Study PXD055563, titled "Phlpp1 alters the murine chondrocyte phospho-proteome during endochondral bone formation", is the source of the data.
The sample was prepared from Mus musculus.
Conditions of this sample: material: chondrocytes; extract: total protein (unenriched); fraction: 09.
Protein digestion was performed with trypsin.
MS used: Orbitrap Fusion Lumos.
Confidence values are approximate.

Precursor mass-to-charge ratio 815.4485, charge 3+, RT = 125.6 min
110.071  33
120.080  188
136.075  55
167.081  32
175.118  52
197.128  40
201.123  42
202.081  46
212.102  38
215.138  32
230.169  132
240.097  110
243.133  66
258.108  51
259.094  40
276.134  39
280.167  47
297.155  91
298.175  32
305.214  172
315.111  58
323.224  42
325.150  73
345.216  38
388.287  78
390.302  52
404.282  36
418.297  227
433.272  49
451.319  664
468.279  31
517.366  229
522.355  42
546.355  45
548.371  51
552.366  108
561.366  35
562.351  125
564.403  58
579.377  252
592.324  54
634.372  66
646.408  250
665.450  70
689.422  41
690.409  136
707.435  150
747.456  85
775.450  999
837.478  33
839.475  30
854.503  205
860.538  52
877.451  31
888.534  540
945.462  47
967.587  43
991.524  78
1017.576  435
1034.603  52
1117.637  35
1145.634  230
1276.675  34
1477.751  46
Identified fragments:
451.319 y1
579.377 y2
707.435 y3
854.503 y4
967.587 y5
418.297 b1
517.366 b2
646.408 b3
775.450 b4
888.534 b5
1017.576 b6
1145.634 b7
1276.675 b8
1477.751 b10
561.366 y2-18
562.351 y2-17
689.422 y3-18
690.409 y3-17
837.478 y4-17
390.302 a1
747.456 a4
860.538 a5
1117.637 a7
201.123 int(SL)
202.081 int(NS)
215.138 int(EI-28)
240.097 int(EQ-18)
243.133 int(EI)
258.108 int(EQ)
259.094 int(EE)
276.134 int(FQ)
120.080 imm(F)
305.214 cleaved tag
Proposed sequence: [TMTpro]-LVEEIEQMNSLFQQK[TMTpro]
Est. probability: 0.99
Alternative assignments: none in contention
Theoretical neutral mass: 2443.3278 Da
Error: -1.7 ppm
Explained intensity: 77%
Cleavages seen: 13 of 14
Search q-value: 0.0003